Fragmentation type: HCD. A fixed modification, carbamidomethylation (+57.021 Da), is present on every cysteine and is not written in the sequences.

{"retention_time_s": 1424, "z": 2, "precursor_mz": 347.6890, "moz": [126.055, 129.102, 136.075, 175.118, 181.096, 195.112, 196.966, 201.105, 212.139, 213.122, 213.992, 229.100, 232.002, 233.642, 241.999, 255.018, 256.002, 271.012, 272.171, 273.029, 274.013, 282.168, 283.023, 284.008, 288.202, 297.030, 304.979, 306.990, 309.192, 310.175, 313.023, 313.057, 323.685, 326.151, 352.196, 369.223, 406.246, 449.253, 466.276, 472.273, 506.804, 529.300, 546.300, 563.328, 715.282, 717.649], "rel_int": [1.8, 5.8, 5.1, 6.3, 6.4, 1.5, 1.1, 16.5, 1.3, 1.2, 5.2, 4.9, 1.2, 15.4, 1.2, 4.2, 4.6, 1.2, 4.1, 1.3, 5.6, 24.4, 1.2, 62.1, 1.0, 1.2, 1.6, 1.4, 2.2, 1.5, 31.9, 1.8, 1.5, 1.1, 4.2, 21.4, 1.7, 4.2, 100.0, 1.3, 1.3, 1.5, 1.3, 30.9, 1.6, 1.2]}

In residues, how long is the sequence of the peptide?
Peptide length = 6 residues.

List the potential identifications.
1. MPPPPR	99%

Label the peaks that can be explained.
175.118 → y1
195.112 → internal-PP
201.105 → a2
229.100 → b2
233.642 → y4 2+
272.171 → y2
282.168 → y5 2+
326.151 → b3
352.196 → y3-NH3
369.223 → y3
449.253 → y4-NH3
466.276 → y4
546.300 → y5-NH3
563.328 → y5

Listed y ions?
y1, y2, y3, y4 and y5.

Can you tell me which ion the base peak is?
m/z 466.276: y4, the last 4 residues (PPPR), charge 1+.